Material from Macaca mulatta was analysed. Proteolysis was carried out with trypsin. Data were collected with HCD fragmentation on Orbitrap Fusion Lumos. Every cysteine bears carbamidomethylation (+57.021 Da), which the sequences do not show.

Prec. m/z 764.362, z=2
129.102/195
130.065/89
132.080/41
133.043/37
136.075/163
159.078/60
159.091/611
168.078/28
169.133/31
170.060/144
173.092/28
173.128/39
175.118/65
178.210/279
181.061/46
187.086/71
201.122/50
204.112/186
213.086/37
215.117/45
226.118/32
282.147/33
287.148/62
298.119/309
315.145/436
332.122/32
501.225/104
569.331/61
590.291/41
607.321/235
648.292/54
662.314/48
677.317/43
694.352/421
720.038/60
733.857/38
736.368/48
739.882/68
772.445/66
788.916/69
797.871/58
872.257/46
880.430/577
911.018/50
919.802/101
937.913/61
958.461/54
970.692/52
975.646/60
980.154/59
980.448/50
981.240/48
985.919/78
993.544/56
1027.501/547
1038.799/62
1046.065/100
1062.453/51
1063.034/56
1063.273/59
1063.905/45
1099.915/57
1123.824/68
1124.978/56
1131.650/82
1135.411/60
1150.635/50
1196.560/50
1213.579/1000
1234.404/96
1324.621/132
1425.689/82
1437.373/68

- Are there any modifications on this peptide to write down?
  No, there is none to report.

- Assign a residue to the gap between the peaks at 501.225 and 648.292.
  The step is 147.067; phenylalanine (F) has residue mass 147.068 and matches it.

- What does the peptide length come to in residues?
  Peptide length = 11 residues.

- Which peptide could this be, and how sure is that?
  WQWFWSPSTFR
Confidence: almost certain

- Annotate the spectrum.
  immonium W = 159.091 | y1 = 175.118 | a2 = 287.148 | b2-17 = 298.119 | b2 = 315.145 | b3 = 501.225 | y5-17 = 590.291 | y5 = 607.321 | b4 = 648.292 | y10-18^2+ = 662.314 | y6 = 694.352 | y7 = 880.430 | y8 = 1027.501 | y9-17 = 1196.560 | y9 = 1213.579 | y10-17 = 1324.621